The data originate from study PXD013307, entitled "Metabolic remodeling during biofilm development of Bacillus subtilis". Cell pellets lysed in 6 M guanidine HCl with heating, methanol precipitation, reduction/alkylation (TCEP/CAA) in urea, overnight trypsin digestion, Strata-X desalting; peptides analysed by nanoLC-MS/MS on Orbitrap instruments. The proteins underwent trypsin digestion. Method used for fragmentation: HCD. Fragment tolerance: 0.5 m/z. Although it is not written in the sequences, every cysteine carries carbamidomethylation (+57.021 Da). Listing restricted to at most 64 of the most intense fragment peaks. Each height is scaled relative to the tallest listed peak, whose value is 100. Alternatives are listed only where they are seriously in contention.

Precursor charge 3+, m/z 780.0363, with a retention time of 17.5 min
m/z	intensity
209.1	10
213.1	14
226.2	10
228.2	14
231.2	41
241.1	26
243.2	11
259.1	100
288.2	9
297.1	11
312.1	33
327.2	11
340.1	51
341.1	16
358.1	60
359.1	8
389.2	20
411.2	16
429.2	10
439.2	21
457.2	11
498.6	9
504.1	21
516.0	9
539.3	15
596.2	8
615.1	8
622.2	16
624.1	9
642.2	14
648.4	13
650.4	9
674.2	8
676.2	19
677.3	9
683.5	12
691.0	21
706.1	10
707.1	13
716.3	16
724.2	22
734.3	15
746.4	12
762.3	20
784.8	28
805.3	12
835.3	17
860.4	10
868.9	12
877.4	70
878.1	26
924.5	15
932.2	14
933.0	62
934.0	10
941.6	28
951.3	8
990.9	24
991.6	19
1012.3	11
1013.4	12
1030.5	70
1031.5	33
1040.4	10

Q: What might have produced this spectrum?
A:
* EEVVQGQTTAHQPQEGDDNKK [99%]

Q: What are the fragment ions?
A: a2 231.2, b2 259.1, b3-H2O 340.1, b3 358.1, b3 isotope 359.1, y3 389.2, a4 429.2, b4-H2O 439.2, b4 457.2, y4 504.1, b6 642.2, y11(2+) 648.4, y6 676.2, y6 isotope 677.3, y13(2+) 734.3, y14(2+) 784.8, y7 805.3, b16(2+) 860.4, y16(2+) 877.4, y17(2+) 941.6, y18(2+) 990.9, y9-NH3 1013.4, y9 1030.5, y9 isotope 1031.5, y19(2+) 1040.4

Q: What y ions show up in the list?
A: y3, y4, y6, y7, y9, y11, y13, y14, y16, y17, y18 and y19.

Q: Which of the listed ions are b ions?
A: b2, b3, b4, b6 and b16.